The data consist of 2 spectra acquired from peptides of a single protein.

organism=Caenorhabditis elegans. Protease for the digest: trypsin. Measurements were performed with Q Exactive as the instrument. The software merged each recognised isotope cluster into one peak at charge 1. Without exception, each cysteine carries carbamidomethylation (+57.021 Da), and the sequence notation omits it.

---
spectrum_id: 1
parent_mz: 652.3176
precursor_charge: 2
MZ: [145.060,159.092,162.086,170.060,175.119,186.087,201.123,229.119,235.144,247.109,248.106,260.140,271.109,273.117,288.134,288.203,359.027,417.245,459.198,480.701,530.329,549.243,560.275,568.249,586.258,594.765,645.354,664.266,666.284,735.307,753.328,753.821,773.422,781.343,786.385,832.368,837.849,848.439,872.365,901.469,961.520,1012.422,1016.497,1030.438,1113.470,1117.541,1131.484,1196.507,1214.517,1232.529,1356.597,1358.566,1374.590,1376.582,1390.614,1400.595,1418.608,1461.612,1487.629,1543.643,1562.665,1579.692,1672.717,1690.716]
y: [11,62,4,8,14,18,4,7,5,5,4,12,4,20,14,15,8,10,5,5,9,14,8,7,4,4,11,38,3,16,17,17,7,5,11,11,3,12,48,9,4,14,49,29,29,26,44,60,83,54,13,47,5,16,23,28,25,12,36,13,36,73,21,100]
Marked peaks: y_1 +R (175.119); y_2 +L (288.203); y_3 +E (417.245); y_4 +L (530.329); y_5 +D (645.354); y_6 +Q (773.422); y_7 +Q (901.469); y_8 +D (1016.497); y_9 +T (1117.541); b_2 +WT (288.134); a_2 (260.140); imm. W (159.092)
Hits:
1) WTDQQDLELR [almost certain]

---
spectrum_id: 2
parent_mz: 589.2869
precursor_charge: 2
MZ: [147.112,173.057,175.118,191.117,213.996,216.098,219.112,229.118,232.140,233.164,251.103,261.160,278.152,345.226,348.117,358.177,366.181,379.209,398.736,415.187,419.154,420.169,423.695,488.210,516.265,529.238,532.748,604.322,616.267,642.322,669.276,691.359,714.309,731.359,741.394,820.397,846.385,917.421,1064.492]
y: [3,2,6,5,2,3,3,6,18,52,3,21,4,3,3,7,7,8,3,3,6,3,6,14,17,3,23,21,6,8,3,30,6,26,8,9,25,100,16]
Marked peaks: y_1 +R (175.118); y_2 +G (232.140); y_3 +F (379.209); y_4 +H (516.265); y_6 +SQ (731.359); y_6(2+) (366.181); y_7 +D (846.385); y_7(2+) (423.695); y_8 +A (917.421); y_9 +F (1064.492); y_9(2+) (532.748); b_2 +IF (261.160); y_7-17(2+) (415.187); a_2 (233.164); int FA-28 (191.117); int SQ (216.098); int FA (219.112)
Hits:
1) IFADSQHFGR [highly likely]

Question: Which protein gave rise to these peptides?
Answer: Probable methylcrotonoyl-CoA carboxylase beta chain, mitochondrial (mccc-2, P34385).

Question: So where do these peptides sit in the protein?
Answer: IFADSQHFGR (229-238), WTDQQDLELR (542-551).

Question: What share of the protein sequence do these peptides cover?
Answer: 3%, that is 20 of 608 residues.